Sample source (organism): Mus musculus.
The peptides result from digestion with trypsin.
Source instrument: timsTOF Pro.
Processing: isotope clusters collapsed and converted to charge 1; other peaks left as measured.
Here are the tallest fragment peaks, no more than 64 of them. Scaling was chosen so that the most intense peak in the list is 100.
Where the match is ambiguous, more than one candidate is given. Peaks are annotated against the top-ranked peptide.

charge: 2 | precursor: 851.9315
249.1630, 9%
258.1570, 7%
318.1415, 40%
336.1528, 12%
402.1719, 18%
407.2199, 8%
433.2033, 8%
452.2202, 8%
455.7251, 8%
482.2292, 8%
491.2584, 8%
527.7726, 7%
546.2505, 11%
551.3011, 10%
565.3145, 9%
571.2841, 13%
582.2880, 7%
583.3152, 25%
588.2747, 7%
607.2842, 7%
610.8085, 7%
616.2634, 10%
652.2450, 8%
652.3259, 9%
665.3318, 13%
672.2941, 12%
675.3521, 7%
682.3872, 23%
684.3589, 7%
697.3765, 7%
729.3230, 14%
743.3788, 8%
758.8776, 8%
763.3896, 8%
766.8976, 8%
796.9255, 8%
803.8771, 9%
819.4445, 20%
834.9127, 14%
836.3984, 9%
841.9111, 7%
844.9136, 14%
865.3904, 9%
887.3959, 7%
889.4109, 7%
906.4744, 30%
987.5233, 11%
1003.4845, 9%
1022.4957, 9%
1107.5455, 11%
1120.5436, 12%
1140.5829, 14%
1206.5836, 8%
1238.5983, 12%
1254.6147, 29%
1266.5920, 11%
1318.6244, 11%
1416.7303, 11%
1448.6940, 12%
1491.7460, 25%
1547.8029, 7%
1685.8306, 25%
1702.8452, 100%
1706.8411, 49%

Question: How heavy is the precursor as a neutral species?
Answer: With 1.00728 as the proton mass, (m/z − 1.00728) × 2 = 1701.848 Da.

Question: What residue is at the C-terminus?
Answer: That is histidine (H).

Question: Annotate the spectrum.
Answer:
ion	m/z
b3-H2O	318.1415
b3	336.1528
b5-NH3	546.2505
y6-H2O	565.3145
y6	583.3152
y13-H2O^2	675.3521
y7	682.3872
y13^2	684.3589
y8	819.4445
y9	906.4744
b10	1120.5436
y11	1140.5829
y12	1254.6147
b13-NH3	1318.6244
b14	1448.6940
b15	1547.8029
prec	1702.8452

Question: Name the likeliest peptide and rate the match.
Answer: ATYLNSFSHVGTGIVH (0.99)

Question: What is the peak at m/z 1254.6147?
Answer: m/z 1254.6147 is y12: the last 12 residues (NSFSHVGTGIVH), charge 1+.

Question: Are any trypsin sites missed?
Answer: Missed sites: 0.